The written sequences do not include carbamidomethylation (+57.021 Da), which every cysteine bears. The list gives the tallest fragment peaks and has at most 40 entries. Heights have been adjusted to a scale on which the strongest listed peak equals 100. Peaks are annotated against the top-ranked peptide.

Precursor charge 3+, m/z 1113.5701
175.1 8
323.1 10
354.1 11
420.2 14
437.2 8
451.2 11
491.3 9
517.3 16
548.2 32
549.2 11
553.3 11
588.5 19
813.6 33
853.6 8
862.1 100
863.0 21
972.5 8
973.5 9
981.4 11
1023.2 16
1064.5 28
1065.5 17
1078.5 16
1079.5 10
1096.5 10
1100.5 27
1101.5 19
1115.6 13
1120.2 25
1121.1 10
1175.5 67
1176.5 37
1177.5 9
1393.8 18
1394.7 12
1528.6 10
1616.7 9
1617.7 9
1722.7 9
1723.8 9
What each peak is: none made
ID: unidentified
Observed mass: 3337.688 Da

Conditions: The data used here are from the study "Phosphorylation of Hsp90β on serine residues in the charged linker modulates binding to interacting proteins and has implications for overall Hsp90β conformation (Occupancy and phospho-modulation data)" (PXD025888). The specimen is from Homo sapiens. The data come from Orbitrap Fusion. Fragment masses are of low resolution, good to about 0.5 m/z.